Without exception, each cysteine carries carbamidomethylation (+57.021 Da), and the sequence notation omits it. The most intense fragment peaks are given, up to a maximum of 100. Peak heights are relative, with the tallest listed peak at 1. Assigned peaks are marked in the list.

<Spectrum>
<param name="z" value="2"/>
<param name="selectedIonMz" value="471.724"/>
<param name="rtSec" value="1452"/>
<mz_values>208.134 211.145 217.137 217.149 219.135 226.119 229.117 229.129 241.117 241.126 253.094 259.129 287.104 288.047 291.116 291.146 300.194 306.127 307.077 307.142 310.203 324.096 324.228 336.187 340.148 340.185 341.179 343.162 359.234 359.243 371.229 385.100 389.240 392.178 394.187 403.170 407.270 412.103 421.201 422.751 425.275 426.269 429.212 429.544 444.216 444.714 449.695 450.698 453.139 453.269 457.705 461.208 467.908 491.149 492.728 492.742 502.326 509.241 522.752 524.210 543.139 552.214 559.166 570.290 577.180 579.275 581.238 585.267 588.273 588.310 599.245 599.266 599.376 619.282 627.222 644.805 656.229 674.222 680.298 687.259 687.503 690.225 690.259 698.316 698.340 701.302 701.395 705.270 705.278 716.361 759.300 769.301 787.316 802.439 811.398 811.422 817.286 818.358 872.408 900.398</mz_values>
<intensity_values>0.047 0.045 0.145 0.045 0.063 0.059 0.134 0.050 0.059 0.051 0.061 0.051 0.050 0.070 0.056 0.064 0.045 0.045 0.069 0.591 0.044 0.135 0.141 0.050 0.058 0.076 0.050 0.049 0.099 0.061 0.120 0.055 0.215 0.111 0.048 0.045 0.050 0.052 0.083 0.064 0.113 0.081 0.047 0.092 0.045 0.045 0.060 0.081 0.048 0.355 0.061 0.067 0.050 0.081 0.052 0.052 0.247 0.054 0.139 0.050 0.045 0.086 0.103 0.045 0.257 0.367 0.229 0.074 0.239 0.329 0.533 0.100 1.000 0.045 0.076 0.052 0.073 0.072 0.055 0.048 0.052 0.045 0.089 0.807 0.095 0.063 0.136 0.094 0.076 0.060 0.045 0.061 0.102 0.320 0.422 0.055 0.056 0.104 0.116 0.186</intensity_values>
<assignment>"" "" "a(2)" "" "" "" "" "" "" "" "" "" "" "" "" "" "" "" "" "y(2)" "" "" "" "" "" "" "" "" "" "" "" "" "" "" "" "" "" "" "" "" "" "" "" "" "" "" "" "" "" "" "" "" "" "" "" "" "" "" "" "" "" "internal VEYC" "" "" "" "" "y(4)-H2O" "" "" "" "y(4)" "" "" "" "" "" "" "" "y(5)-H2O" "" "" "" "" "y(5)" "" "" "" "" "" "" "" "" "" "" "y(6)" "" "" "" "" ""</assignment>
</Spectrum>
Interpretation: MIVEYCK - 95%
Modifications: only the fixed ones; Intensity explained: 24%; Protein match: YdcF-like family protein (CCNA_02301, A0A0H3C9H1); Protein positions: 172-178; Measured neutral mass: 941.433 Da; Order taken from the database: E4-Y5, C6-K7

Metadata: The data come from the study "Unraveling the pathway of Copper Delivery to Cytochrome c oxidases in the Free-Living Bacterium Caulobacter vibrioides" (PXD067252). The sample was prepared from Caulobacter vibrioides NA1000. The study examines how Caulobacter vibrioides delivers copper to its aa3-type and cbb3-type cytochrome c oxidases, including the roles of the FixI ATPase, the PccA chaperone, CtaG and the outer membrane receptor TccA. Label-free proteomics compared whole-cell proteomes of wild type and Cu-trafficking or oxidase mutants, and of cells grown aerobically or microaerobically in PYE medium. Recorded for this sample: strain: NA1000; material: whole cells. The protease here was trypsin. These spectra were measured on timsTOF Pro.